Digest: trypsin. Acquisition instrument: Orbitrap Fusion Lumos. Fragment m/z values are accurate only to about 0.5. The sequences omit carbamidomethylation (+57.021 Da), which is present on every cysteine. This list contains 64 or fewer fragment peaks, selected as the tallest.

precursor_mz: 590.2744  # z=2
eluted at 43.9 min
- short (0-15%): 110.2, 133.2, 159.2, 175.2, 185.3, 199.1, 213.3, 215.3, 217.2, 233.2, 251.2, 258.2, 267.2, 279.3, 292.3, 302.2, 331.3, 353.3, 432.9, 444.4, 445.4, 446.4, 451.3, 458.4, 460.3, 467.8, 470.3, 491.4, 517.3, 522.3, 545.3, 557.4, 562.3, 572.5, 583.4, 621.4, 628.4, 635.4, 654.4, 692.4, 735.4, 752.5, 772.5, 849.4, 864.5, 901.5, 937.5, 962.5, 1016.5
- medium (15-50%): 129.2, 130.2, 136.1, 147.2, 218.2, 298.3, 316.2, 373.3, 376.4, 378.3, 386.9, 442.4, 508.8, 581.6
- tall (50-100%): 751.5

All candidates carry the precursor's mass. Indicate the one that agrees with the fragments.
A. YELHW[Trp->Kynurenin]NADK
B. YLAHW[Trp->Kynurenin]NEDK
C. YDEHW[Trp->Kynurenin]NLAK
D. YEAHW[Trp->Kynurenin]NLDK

YDEHW[Trp->Kynurenin]NLAK, option C.

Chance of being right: 0.90
What each peak is: y1 147.2, precursor-H2O++ 581.6, y1-H2O 129.2, y2 218.2, y6++ 386.9, y5 635.4, immonium H 110.2, y7++ 451.3, b2 279.3, b6 849.4, y6 772.5, a2 251.2, y4 445.4, b4 545.3, b7 962.5, b5 735.4, y7 901.5, y3 331.3